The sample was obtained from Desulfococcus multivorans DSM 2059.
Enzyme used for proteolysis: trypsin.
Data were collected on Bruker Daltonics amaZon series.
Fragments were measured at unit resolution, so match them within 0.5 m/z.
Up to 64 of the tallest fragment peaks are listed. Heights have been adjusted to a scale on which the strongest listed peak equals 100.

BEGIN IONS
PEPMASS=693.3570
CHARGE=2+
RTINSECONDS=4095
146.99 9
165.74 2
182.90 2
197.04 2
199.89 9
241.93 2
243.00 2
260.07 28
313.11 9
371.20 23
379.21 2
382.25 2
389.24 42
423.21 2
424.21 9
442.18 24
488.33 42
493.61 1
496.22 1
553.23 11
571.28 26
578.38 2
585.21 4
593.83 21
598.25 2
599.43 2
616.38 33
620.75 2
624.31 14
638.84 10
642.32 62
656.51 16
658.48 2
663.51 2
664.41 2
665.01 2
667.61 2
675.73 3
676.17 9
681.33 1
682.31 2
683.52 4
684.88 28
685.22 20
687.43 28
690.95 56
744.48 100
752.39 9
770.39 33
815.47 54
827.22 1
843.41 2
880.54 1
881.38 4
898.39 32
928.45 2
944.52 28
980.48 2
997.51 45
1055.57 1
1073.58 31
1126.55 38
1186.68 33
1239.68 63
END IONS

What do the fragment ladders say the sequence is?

Neutral mass 1384.699 Da (precursor m/z 693.3570, 2+).

y ions in order from the C-terminus, measured from water plus a proton (19.018):
y1 146.99: +127.97 = K/Q
y2 260.07: +113.08 = L/I
y3 389.24: +129.17 = E
y4 488.33: +99.09 = V
y5 616.38: +128.05 = K/Q
y6 687.43: +71.05 = A
y7 744.48: +57.05 = G
y8 815.47: +70.99 = A
y9 944.52: +129.05 = E
y10 1073.58: +129.06 = E
y11 1186.68: +113.10 = L/I
Remaining mass between the last y ion and MH+: 199.03 = a mass that would fit A + K/Q

b series, read from the N-terminus, starting from a proton (1.007):
b? 313.11: +312.10 = a gap consistent with R + R
b? 442.18: +129.07 = E
b? 571.28: +129.10 = E
b? 642.32: +71.04 = A
b? 770.39: +128.07 = a mass that would fit K/Q, or A + G
b? 898.39: +128.00 = K/Q
b? 997.51: +99.12 = V
b? 1126.55: +129.04 = E
b? 1239.68: +113.13 = L/I
Step from the final b ion to the whole peptide (MH+ - H2O): 128.02 = K/Q

The steps fix (199.03 Da)LEEAGA(K/Q)VEL(K/Q), where a mass stands for residues that they leave open. L stands for leucine or isoleucine, which have the same mass.

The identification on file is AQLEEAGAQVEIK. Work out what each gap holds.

199.03 Da is AQ, whose residues add up to 199.096.
Its calculated mass is 1384.720 Da, and the precursor gives 1384.699.

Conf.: 0.99
Identified fragments: y_7 at 744.48 | b_12 at 1239.68 | b_6 at 642.32 | y_8 at 815.47 | b_10 at 997.51 | y_3 at 389.24 | y_4 at 488.33 | b_11 at 1126.55 | y_5 at 616.38 | b_8 at 770.39 | y_11 at 1186.68 | b_9 at 898.39 | y_10 at 1073.58 | y_9 at 944.52 | y_6 at 687.43 | y_2 at 260.07 | b_5 at 571.28 | b_4 at 442.18 | y_3-H2O at 371.20 | y_11^2 at 593.83 | b_6-H2O at 624.31 | b_5-H2O at 553.23 | b_8-H2O at 752.39 | y_1 at 146.99 | b_4-H2O at 424.21 | b_3 at 313.11 | b_9-NH3 at 881.38 | b_10-NH3 at 980.48 | y_10-H2O at 1055.57 | b_7-H2O at 681.33